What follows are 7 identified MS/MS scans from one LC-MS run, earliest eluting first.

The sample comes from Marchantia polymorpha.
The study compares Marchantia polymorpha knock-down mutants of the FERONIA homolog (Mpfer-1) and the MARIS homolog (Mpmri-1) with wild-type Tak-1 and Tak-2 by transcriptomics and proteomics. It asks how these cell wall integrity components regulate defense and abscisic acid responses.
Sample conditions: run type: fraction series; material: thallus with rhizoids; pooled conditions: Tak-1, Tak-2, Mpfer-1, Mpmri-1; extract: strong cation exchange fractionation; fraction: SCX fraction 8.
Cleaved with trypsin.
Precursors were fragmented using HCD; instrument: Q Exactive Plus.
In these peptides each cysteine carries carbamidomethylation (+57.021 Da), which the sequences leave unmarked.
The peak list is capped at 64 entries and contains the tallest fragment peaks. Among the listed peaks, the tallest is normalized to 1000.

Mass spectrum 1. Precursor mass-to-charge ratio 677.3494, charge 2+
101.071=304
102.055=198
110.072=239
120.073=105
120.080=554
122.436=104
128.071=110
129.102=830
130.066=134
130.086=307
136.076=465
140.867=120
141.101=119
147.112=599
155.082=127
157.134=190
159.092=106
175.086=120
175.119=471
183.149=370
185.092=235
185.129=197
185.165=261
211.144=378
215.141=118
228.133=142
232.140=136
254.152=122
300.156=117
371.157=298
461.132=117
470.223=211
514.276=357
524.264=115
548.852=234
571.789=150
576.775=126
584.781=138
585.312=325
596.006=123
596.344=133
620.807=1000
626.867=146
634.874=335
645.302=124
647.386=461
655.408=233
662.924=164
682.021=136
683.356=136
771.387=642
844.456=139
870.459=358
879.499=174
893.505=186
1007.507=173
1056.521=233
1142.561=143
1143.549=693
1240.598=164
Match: IPSGEVWAGNPAR (99%)
Fragment annotation:
101.071=304 [?]
102.055=198 [imm. E]
110.072=239 [?]
120.073=105 [?]
120.080=554 [?]
122.436=104 [?]
128.071=110 [?]
129.102=830 [?]
130.066=134 [?]
130.086=307 [?]
136.076=465 [?]
140.867=120 [?]
141.101=119 [?]
147.112=599 [?]
155.082=127 [?]
157.134=190 [?]
159.092=106 [imm. W]
175.086=120 [?]
175.119=471 [y1]
183.149=370 [a2]
185.092=235 [?]
185.129=197 [?]
185.165=261 [?]
211.144=378 [b2]
215.141=118 [?]
228.133=142 [?]
232.140=136 [?]
254.152=122 [?]
300.156=117 [?]
371.157=298 [internal-PSGE]
461.132=117 [?]
470.223=211 [internal-PSGEV]
514.276=357 [y5]
524.264=115 [?]
548.852=234 [?]
571.789=150 [?]
576.775=126 [?]
584.781=138 [?]
585.312=325 [y6]
596.006=123 [?]
596.344=133 [?]
620.807=1000 [y12(2+)]
626.867=146 [?]
634.874=335 [?]
645.302=124 [?]
647.386=461 [?]
655.408=233 [?]
662.924=164 [?]
682.021=136 [?]
683.356=136 [?]
771.387=642 [y7]
844.456=139 [?]
870.459=358 [y8]
879.499=174 [?]
893.505=186 [?]
1007.507=173 [?]
1056.521=233 [y10]
1142.561=143 [?]
1143.549=693 [y11]
1240.598=164 [y12]

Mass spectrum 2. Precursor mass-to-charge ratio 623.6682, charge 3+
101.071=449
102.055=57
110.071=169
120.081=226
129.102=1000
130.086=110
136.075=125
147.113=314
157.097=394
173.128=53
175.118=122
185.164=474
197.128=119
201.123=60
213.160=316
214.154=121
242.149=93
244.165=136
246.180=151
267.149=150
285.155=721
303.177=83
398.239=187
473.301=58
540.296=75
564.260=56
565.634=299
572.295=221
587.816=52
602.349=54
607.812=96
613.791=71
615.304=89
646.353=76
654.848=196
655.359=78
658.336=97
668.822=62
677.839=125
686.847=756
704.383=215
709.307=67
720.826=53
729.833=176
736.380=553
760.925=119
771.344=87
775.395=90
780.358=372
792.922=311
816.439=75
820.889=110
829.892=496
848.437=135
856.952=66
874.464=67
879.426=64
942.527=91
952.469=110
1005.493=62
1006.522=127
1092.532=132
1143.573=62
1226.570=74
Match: GVQLVGTAHGM(ox)TVENLVK (99%)
Fragment annotation:
101.071=449 [imm. Q]
102.055=57 [imm. E]
110.071=169 [imm. H]
120.081=226 [?]
129.102=1000 [a2]
130.086=110 [y1-NH3]
136.075=125 [?]
147.113=314 [y1]
157.097=394 [b2]
173.128=53 [internal-TV-CO]
175.118=122 [?]
185.164=474 [internal-LV-CO]
197.128=119 [?]
201.123=60 [internal-TV]
213.160=316 [internal-LV]
214.154=121 [internal-QL-CO]
242.149=93 [internal-QL]
244.165=136 [?]
246.180=151 [y2]
267.149=150 [?]
285.155=721 [b3]
303.177=83 [?]
398.239=187 [b4]
473.301=58 [?]
540.296=75 [y10-CH4SO(2+)]
564.260=56 [?]
565.634=299 [?]
572.295=221 [y10(2+)]
587.816=52 [?]
602.349=54 [y5]
607.812=96 [y11(2+)]
613.791=71 [?]
615.304=89 [?]
646.353=76 [?]
654.848=196 [y13-CH4SO(2+)]
655.359=78 [?]
658.336=97 [y12(2+)]
668.822=62 [?]
677.839=125 [y13-H2O(2+)]
686.847=756 [y13(2+)]
704.383=215 [y14-CH4SO(2+)]
709.307=67 [?]
720.826=53 [?]
729.833=176 [?]
736.380=553 [y14(2+)]
760.925=119 [y15-CH4SO(2+)]
771.344=87 [?]
775.395=90 [?]
780.358=372 [?]
792.922=311 [y15(2+)]
816.439=75 [?]
820.889=110 [?]
829.892=496 [?]
848.437=135 [y16-NH3(2+)]
856.952=66 [y16(2+)]
874.464=67 [?]
879.426=64 [?]
942.527=91 [y9-CH4SO]
952.469=110 [?]
1005.493=62 [?]
1006.522=127 [y9]
1092.532=132 [?]
1143.573=62 [y10]
1226.570=74 [?]

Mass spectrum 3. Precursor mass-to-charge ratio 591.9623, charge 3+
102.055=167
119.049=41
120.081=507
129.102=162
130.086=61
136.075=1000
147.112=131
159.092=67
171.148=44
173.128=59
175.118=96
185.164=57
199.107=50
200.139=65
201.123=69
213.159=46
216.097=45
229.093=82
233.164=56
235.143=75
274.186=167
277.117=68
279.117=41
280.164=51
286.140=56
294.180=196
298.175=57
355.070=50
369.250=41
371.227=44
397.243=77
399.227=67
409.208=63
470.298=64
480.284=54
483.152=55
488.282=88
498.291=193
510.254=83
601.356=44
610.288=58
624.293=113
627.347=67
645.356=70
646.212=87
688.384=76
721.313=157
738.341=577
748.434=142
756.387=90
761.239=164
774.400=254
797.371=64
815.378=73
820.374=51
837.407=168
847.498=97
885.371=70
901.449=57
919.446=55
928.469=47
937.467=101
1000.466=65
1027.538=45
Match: TPSLVFEYVNNTDFK (99%)
Fragment annotation:
102.055=167 [imm. E]
119.049=41 [?]
120.081=507 [imm. F]
129.102=162 [y1-H2O]
130.086=61 [y1-NH3]
136.075=1000 [imm. Y]
147.112=131 [y1]
159.092=67 [?]
171.148=44 [?]
173.128=59 [internal-SL-CO]
175.118=96 [?]
185.164=57 [internal-LV-CO]
199.107=50 [b2]
200.139=65 [?]
201.123=69 [internal-SL]
213.159=46 [internal-LV]
216.097=45 [internal-NT]
229.093=82 [internal-NN]
233.164=56 [?]
235.143=75 [?]
274.186=167 [?]
277.117=68 [internal-FE]
279.117=41 [?]
280.164=51 [internal-PSL-H2O]
286.140=56 [b3]
294.180=196 [y2]
298.175=57 [internal-PSL]
355.070=50 [?]
369.250=41 [?]
371.227=44 [a4]
397.243=77 [internal-PSLV]
399.227=67 [b4]
409.208=63 [y3]
470.298=64 [a5]
480.284=54 [b5-H2O]
483.152=55 [?]
488.282=88 [?]
498.291=193 [b5]
510.254=83 [y4]
601.356=44 [?]
610.288=58 [?]
624.293=113 [y5]
627.347=67 [b6-H2O]
645.356=70 [b6]
646.212=87 [?]
688.384=76 [?]
721.313=157 [y6-NH3]
738.341=577 [y6]
748.434=142 [?]
756.387=90 [b7-H2O]
761.239=164 [?]
774.400=254 [b7]
797.371=64 [?]
815.378=73 [?]
820.374=51 [y7-NH3]
837.407=168 [y7]
847.498=97 [?]
885.371=70 [?]
901.449=57 [?]
919.446=55 [b8-H2O]
928.469=47 [?]
937.467=101 [b8]
1000.466=65 [y8]
1027.538=45 [?]

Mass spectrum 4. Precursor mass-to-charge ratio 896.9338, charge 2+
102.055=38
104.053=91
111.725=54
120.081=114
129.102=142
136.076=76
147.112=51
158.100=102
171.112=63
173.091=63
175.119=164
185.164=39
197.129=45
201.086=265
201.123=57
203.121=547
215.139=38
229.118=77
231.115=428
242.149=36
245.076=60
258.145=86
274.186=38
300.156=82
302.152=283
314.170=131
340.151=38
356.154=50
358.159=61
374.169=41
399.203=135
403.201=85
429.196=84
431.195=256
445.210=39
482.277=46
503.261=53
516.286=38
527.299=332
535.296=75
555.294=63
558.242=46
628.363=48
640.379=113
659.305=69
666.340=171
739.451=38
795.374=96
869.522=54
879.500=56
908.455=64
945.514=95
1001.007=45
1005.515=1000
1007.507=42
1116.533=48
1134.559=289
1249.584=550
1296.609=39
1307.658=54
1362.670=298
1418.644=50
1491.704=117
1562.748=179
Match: MVAELDEPLEMNFVR (99%)
Fragment annotation:
102.055=38 [imm. E]
104.053=91 [imm. M]
111.725=54 [?]
120.081=114 [imm. F]
129.102=142 [?]
136.076=76 [?]
147.112=51 [?]
158.100=102 [?]
171.112=63 [internal-VA]
173.091=63 [internal-AE-CO]
175.119=164 [y1]
185.164=39 [?]
197.129=45 [?]
201.086=265 [internal-AE]
201.123=57 [internal-LD-CO]
203.121=547 [a2]
215.139=38 [?]
229.118=77 [internal-LD]
231.115=428 [b2]
242.149=36 [?]
245.076=60 [internal-DE]
258.145=86 [?]
274.186=38 [y2]
300.156=82 [internal-VAE]
302.152=283 [b3]
314.170=131 [internal-AEL]
340.151=38 [internal-ELD-H2O]
356.154=50 [?]
358.159=61 [internal-ELD]
374.169=41 [?]
399.203=135 [?]
403.201=85 [a4]
429.196=84 [internal-AELD]
431.195=256 [b4]
445.210=39 [?]
482.277=46 [?]
503.261=53 [y8(2+)]
516.286=38 [?]
527.299=332 [?]
535.296=75 [y4]
555.294=63 [?]
558.242=46 [?]
628.363=48 [?]
640.379=113 [?]
659.305=69 [b6]
666.340=171 [y5]
739.451=38 [?]
795.374=96 [y6]
869.522=54 [?]
879.500=56 [?]
908.455=64 [y7]
945.514=95 [?]
1001.007=45 [?]
1005.515=1000 [y8]
1007.507=42 [?]
1116.533=48 [?]
1134.559=289 [y9]
1249.584=550 [y10]
1296.609=39 [?]
1307.658=54 [?]
1362.670=298 [y11]
1418.644=50 [?]
1491.704=117 [y12]
1562.748=179 [y13]

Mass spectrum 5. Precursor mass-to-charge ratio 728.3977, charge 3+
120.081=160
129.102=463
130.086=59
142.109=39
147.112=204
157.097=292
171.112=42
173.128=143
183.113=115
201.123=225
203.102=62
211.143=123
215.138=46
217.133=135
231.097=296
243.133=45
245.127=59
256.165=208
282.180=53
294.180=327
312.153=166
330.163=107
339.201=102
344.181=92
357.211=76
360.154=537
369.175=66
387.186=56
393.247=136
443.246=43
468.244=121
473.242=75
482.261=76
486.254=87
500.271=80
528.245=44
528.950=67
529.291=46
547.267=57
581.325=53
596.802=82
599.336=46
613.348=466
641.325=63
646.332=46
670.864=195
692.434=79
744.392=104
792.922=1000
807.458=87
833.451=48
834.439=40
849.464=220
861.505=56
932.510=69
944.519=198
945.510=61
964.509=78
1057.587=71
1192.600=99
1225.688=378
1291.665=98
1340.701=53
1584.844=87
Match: GVVTELPFDPALHDSLVVFK (99%)
Fragment annotation:
120.081=160 [imm. F]
129.102=463 [a2]
130.086=59 [y1-NH3]
142.109=39 [?]
147.112=204 [y1]
157.097=292 [b2]
171.112=42 [?]
173.128=143 [internal-VT-CO]
183.113=115 [internal-VT-H2O]
201.123=225 [internal-VT]
203.102=62 [internal-TE-CO]
211.143=123 [internal-LP]
215.138=46 [internal-EL-CO]
217.133=135 [internal-PF-CO]
231.097=296 [internal-TE]
243.133=45 [internal-EL]
245.127=59 [internal-PF]
256.165=208 [b3]
282.180=53 [internal-PAL]
294.180=327 [y2]
312.153=166 [internal-VTE-H2O]
330.163=107 [internal-VTE]
339.201=102 [b4-H2O]
344.181=92 [internal-TEL]
357.211=76 [b4]
360.154=537 [internal-PFD]
369.175=66 [?]
387.186=56 [?]
393.247=136 [y3]
443.246=43 [internal-VTEL]
468.244=121 [b5-H2O]
473.242=75 [?]
482.261=76 [?]
486.254=87 [b5]
500.271=80 [?]
528.245=44 [internal-PFDPA]
528.950=67 [?]
529.291=46 [?]
547.267=57 [?]
581.325=53 [b6-H2O]
596.802=82 [?]
599.336=46 [b6]
613.348=466 [y11(2+)]
641.325=63 [internal-PFDPAL]
646.332=46 [?]
670.864=195 [y12(2+)]
692.434=79 [y6]
744.392=104 [y13(2+)]
792.922=1000 [y14(2+)]
807.458=87 [y7]
833.451=48 [?]
834.439=40 [?]
849.464=220 [y15(2+)]
861.505=56 [?]
932.510=69 [?]
944.519=198 [y8]
945.510=61 [b18(2+)]
964.509=78 [y17(2+)]
1057.587=71 [?]
1192.600=99 [?]
1225.688=378 [y11]
1291.665=98 [?]
1340.701=53 [?]
1584.844=87 [y14]

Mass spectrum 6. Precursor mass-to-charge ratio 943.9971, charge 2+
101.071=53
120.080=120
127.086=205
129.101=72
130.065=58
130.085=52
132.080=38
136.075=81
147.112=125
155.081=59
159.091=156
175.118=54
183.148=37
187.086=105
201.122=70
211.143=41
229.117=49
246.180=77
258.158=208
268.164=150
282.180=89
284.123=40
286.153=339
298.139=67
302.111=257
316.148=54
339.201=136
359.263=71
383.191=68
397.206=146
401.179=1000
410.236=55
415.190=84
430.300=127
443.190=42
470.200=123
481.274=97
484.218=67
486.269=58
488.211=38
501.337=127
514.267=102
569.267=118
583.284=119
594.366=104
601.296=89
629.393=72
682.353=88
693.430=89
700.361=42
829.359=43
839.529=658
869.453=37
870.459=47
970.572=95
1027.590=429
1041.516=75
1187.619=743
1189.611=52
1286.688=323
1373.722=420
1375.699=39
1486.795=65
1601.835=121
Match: VWDLSVCGMPLQAALVK (99%)
Fragment annotation:
101.071=53 [imm. Q]
120.080=120 [?]
127.086=205 [?]
129.101=72 [y1-H2O]
130.065=58 [?]
130.085=52 [y1-NH3]
132.080=38 [?]
136.075=81 [?]
147.112=125 [y1]
155.081=59 [?]
159.091=156 [imm. W]
175.118=54 [?]
183.148=37 [internal-PL-CO]
187.086=105 [?]
201.122=70 [internal-LS]
211.143=41 [internal-PL]
229.117=49 [internal-DL]
246.180=77 [y2]
258.158=208 [a2]
268.164=150 [?]
282.180=89 [?]
284.123=40 [?]
286.153=339 [b2]
298.139=67 [internal-DLS-H2O]
302.111=257 [internal-WD]
316.148=54 [internal-DLS]
339.201=136 [internal-PLQ]
359.263=71 [y3]
383.191=68 [?]
397.206=146 [?]
401.179=1000 [b3]
410.236=55 [internal-PLQA]
415.190=84 [?]
430.300=127 [y4]
443.190=42 [?]
470.200=123 [?]
481.274=97 [internal-PLQAA]
484.218=67 [?]
486.269=58 [a4]
488.211=38 [?]
501.337=127 [y5]
514.267=102 [b4]
569.267=118 [?]
583.284=119 [b5-H2O]
594.366=104 [?]
601.296=89 [b5]
629.393=72 [y6]
682.353=88 [b6-H2O]
693.430=89 [?]
700.361=42 [b6]
829.359=43 [?]
839.529=658 [y8]
869.453=37 [?]
870.459=47 [?]
970.572=95 [y9]
1027.590=429 [y10]
1041.516=75 [?]
1187.619=743 [y11]
1189.611=52 [?]
1286.688=323 [y12]
1373.722=420 [y13]
1375.699=39 [?]
1486.795=65 [y14]
1601.835=121 [y15]

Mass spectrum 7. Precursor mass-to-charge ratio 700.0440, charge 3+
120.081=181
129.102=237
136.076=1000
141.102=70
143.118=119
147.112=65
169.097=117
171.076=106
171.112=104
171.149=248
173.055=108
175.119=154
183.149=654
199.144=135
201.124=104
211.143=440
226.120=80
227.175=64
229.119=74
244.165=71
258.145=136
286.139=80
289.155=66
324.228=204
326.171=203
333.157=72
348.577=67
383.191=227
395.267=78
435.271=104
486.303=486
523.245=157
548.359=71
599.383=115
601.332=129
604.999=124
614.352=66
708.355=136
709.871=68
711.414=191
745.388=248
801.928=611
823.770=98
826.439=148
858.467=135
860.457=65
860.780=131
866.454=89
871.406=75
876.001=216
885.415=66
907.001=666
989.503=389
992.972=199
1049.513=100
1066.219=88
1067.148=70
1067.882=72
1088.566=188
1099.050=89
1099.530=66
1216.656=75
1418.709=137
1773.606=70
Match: DGLPILASDKVYDYIIFR (99%)
Fragment annotation:
120.081=181 [imm. F]
129.102=237 [?]
136.076=1000 [imm. Y]
141.102=70 [?]
143.118=119 [internal-GL-CO]
147.112=65 [?]
169.097=117 [?]
171.076=106 [?]
171.112=104 [internal-GL]
171.149=248 [?]
173.055=108 [b2]
175.119=154 [y1]
183.149=654 [internal-LP-CO]
199.144=135 [?]
201.124=104 [?]
211.143=440 [internal-LP]
226.120=80 [?]
227.175=64 [internal-IL]
229.119=74 [?]
244.165=71 [?]
258.145=136 [a3]
286.139=80 [b3]
289.155=66 [?]
324.228=204 [internal-LPI]
326.171=203 [?]
333.157=72 [?]
348.577=67 [?]
383.191=227 [b4]
395.267=78 [internal-PILA]
435.271=104 [y3]
486.303=486 [?]
523.245=157 [?]
548.359=71 [y4]
599.383=115 [?]
601.332=129 [?]
604.999=124 [y15(3+)]
614.352=66 [?]
708.355=136 [?]
709.871=68 [y11(2+)]
711.414=191 [y5]
745.388=248 [y12(2+)]
801.928=611 [y13(2+)]
823.770=98 [?]
826.439=148 [y6]
858.467=135 [y14(2+)]
860.457=65 [?]
860.780=131 [?]
866.454=89 [?]
871.406=75 [?]
876.001=216 [?]
885.415=66 [?]
907.001=666 [y15(2+)]
989.503=389 [y7]
992.972=199 [?]
1049.513=100 [?]
1066.219=88 [?]
1067.148=70 [?]
1067.882=72 [?]
1088.566=188 [y8]
1099.050=89 [?]
1099.530=66 [?]
1216.656=75 [y9]
1418.709=137 [y11]
1773.606=70 [?]